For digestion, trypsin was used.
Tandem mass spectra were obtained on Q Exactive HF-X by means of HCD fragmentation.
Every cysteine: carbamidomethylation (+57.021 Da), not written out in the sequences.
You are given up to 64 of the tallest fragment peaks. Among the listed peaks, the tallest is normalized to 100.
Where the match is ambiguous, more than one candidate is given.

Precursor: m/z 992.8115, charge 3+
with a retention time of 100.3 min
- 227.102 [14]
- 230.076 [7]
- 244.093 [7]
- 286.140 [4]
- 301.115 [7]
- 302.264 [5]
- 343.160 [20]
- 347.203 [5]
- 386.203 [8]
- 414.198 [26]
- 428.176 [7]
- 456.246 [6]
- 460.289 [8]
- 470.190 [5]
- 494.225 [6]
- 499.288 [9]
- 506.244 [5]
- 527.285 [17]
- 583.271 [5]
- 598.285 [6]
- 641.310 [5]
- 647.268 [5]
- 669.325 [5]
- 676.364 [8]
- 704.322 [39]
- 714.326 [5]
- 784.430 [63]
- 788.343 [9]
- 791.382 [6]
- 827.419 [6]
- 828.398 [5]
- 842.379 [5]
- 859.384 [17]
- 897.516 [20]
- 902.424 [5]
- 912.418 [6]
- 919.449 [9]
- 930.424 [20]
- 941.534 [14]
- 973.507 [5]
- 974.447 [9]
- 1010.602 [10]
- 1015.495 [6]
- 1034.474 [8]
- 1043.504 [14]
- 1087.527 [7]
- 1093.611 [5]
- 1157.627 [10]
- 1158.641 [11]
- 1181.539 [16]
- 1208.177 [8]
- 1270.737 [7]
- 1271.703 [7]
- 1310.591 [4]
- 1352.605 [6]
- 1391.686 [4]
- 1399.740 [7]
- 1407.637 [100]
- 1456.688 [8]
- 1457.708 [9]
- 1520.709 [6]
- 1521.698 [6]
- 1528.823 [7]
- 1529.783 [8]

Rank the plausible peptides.
GIDGAIPSVDELM(ox)AAIPEFDQDTDIATR, 95%; else GIDGAIP(ox)SVDELMAAIPEFDQDTDIATR, 5%
Localization is not certain.

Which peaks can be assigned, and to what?
227.102: internal PE
244.093: internal DQ
286.140: b3
343.160: b4
347.203: y3
386.203: a5
414.198: b5
460.289: y4
499.288: a6
527.285: b6
641.310: internal PSVDEL
676.364: y6
704.322: y12++
791.382: y7
902.424: y8-NH3
919.449: y8
1034.474: y9
1181.539: y10
1310.591: y11
1407.637: y12
1456.688: b15
1520.709: y13

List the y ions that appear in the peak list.
y3, y4, y6, y7, y8, y9, y10, y11, y12 and y13.

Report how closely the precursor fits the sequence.
Using the theoretical m/z of 992.8096, one obtains an error of +1.9 ppm.

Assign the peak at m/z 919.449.
For m/z 919.449, the assignment is y8: the last 8 residues (QDTDIATR), charge 1+.